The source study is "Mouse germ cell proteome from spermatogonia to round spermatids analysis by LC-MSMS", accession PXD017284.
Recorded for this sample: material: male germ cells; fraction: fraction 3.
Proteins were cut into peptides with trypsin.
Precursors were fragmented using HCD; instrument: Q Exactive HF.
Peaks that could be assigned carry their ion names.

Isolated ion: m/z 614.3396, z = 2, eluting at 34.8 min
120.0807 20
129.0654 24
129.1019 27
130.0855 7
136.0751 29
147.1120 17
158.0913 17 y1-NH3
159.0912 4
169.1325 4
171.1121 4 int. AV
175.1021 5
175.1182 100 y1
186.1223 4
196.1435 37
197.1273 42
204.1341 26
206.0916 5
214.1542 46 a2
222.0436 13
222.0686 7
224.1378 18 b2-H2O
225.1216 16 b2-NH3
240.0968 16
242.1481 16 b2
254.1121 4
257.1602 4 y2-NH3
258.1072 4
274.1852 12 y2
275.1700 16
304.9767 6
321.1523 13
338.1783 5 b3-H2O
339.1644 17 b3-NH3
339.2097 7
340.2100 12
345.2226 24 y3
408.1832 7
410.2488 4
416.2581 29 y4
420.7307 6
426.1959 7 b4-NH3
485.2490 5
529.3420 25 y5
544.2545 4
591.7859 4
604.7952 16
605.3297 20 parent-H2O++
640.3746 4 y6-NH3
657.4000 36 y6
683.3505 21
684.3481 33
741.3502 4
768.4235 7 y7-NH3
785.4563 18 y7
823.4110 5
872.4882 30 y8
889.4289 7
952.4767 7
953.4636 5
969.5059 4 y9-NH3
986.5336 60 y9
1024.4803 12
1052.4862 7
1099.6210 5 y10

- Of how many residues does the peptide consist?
  Length: 11 residues.

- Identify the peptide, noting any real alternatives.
  1. QLNSQQLAAVR (high, 99%)

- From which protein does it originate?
  Neurobeachin like 1 (Nbeal1, E9PYP2), residues 1758 to 1768.

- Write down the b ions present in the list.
  b2.